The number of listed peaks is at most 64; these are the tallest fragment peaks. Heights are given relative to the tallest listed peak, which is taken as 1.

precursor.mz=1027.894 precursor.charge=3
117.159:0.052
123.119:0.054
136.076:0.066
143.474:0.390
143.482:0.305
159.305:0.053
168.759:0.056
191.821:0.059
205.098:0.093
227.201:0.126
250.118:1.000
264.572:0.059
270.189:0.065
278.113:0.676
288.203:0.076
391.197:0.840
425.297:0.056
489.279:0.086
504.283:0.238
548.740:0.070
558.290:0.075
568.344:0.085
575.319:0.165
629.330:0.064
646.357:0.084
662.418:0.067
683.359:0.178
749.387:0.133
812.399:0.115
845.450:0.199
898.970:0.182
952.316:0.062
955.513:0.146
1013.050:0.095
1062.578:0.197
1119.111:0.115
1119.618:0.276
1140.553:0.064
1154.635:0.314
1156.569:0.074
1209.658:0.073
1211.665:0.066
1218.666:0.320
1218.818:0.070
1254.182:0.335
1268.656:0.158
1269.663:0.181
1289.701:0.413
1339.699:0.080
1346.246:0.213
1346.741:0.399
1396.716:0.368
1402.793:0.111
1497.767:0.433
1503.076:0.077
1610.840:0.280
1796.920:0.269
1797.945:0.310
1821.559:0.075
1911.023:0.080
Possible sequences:
#1 [+57.0215]-GYILAAQALTLLWLTGALETLEGHSNLR: 55%
Identified fragments: immonium Y at 136.076; a(2) at 250.118; b(2) at 278.113; y(2) at 288.203; b(3) at 391.197; y(4) at 489.279; b(4) at 504.283; b(5) at 575.319; b(6) at 646.357; y(6) at 683.359; y(14)++ at 749.387; y(7) at 812.399; b(8) at 845.450; y(16)++ at 898.970; y(17)++ at 955.513; y(19)++ at 1062.578; y(20)++ at 1119.111; y(20)++ isotope at 1119.618; y(21)++ at 1154.635; y(22)-H2O++ at 1209.658; y(22)++ at 1218.666; y(23)++ at 1254.182; y(11) at 1268.656; y(11) isotope at 1269.663; y(24)++ at 1289.701; y(12) at 1339.699; y(25)++ at 1346.246; y(25)++ isotope at 1346.741; y(13) at 1396.716; y(26)++ at 1402.793; y(14) at 1497.767; y(15) at 1610.840; y(16) at 1796.920

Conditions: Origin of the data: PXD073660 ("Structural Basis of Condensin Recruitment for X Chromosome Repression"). The sample was prepared from Caenorhabditis elegans. Conditions of this sample: treatment: BS3 cross-linking; dose: 0.5 mM BS3; extract: in-gel trypsin digest of cross-linked bands. Protease used: trypsin. Mass spectrometer: Orbitrap Ascend.